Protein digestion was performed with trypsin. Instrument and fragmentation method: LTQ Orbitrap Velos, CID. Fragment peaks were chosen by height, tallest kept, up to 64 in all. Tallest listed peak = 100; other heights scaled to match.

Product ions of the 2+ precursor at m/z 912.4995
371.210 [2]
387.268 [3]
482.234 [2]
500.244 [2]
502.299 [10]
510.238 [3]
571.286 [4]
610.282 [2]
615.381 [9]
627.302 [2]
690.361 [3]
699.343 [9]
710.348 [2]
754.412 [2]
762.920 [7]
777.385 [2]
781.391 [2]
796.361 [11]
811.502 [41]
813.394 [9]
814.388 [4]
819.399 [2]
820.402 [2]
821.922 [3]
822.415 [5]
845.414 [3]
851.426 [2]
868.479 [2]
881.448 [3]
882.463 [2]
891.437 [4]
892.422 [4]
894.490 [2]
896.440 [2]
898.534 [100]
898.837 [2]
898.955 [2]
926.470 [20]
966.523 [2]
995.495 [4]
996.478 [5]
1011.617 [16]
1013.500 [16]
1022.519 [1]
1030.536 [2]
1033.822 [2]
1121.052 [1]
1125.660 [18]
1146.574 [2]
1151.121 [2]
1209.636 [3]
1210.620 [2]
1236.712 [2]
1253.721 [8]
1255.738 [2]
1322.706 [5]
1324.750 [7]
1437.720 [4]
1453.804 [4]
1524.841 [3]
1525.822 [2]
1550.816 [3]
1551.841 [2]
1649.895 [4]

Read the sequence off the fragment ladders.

The precursor ion at m/z 912.4995 carries charge 2+, so its neutral mass is 1822.984 Da.

y ions, from the C-terminus, starting at water plus a proton (19.018):
y(n) 387.268: +368.250 = an open gap
y(n) 502.299: +115.031 = D
y(n) 615.381: +113.082 = L/I
y(n) 811.502: +196.121 = a gap that could be P + V
y(n) 898.534: +87.032 = S
y(n) 1011.617: +113.083 = L/I
y(n) 1125.660: +114.043 = N
y(n) 1253.721: +128.061 = Q
y(n) 1324.750: +71.029 = A
y(n) 1453.804: +129.054 = E
y(n) 1524.841: +71.037 = A
MH+ minus the last y ion: 299.15 = a gap that could be L/I + W

Reading from the N-terminal end, the b series starts at a proton (1.007):
b(n) 371.210: +370.203 = an open gap
b(n) 500.244: +129.034 = E
b(n) 571.286: +71.042 = A
b(n) 699.343: +128.057 = Q
b(n) 813.394: +114.051 = N
b(n) 926.470: +113.076 = L/I
b(n) 1013.500: +87.030 = S
b(n) 1209.636: +196.136 = a gap that could be P + V
b(n) 1322.706: +113.070 = L/I
b(n) 1437.720: +115.014 = D
b(n) 1550.816: +113.096 = L/I
b(n) 1649.895: +99.079 = V
From: last b ion; to: whole peptide (MH+ - H2O); difference: 156.09 = R

Partial sequence: (299.15 Da)AEAQNLS(196.136 Da)LDLVR. L = Leu or Ile.

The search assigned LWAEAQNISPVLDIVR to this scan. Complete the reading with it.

299.15 = LW (calculated 299.163)
196.136 = PV (calculated 196.121)
Total: 1822.994 Da calculated, 1822.984 Da from the precursor.

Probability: 99%
Interpreted peaks:
898.534,y8
811.502,y7
926.470,b8
1125.660,y10
1013.500,b9
1011.617,y9
796.361,b7-NH3
502.299,y4
615.381,y5
699.343,b6
813.394,b7
1253.721,y11
762.920,y14^2+
1324.750,y12
996.478,b9-NH3
1322.706,b12
1649.895,b15
571.286,b5
1437.720,b13
1453.804,y13
995.495,b9-H2O
1524.841,y14
1209.636,b11
387.268,y3
1550.816,b14
500.244,b4
371.210,b3
754.412,y14-NH3^2+
482.234,b4-H2O
1236.712,y11-NH3